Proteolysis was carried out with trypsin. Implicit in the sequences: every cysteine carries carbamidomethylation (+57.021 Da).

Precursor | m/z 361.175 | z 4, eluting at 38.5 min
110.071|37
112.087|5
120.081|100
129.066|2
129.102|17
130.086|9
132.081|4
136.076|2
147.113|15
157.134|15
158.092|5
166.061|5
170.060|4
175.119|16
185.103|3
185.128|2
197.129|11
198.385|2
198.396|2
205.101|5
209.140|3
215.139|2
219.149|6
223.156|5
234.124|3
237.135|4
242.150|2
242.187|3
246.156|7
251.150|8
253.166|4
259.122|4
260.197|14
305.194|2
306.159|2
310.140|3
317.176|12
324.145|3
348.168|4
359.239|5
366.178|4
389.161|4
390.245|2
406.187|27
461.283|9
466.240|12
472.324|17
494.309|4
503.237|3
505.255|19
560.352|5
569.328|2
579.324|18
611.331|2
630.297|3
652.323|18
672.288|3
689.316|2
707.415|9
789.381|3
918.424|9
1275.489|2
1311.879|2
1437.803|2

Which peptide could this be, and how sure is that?
TWHVEHFVCAR (0.99)

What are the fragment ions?
y1+ 175.12
y2+ 246.16
y3+ 406.19
y4+ 505.26
y5+ 652.32
y6+ 789.38
y7+ 918.42
y1-NH3+ 158.09
y3-NH3+ 389.16
int HV-CO 209.14
int HV 237.14
int WH 324.15
int HVE-H2O 348.17
int HVE 366.18
int HVEH 503.24
imm. H 110.07
imm. R-NH3 112.09
imm. F 120.08
Probably co-isolated: FGGIFVASKR (3+), giving y3+ 390.25, y4+ 461.28, y5+ 560.35, y6+ 707.42